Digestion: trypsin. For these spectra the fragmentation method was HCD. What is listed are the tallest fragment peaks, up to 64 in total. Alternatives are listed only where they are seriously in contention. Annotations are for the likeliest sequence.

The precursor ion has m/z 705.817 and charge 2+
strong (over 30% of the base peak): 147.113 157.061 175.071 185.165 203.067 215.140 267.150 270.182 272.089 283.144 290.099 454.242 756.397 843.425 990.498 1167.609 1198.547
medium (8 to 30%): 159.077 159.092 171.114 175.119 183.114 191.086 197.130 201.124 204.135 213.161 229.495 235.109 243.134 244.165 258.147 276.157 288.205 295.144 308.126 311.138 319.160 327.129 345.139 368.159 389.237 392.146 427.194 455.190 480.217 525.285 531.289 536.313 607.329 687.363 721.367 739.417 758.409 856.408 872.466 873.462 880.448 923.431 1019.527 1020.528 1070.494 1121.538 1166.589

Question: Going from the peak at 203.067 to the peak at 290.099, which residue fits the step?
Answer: Spacing 87.032 -> serine (S), residue mass 87.032.

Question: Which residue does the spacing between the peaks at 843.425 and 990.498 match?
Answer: Measured gap 147.073 versus residue mass 147.068: a match to phenylalanine (F).

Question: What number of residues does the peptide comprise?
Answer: 12 amino acid residues.

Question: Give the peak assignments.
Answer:
y1 +K: 147.113
y2 +E: 276.157
y3 +L: 389.237
y4 +F: 536.313
y6 +GY: 756.397
y7 +S: 843.425
y8 +F: 990.498
y9 +M: 1121.538
b2 +SD: 203.067
b3 +S: 290.099
y2-H2O: 258.147
b3-H2O: 272.089
a2: 175.071
internal-SGY: 308.126
internal-GYF: 368.159

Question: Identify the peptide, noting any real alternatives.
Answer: SDSMFSGYFLEK
Reliability: high, 99%

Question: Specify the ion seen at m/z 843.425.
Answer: m/z: 843.425 | Ion: y7 | Description: the last 7 residues (SGYFLEK), charge 1+

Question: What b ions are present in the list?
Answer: b2 and b3.

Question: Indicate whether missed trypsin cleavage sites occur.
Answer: None.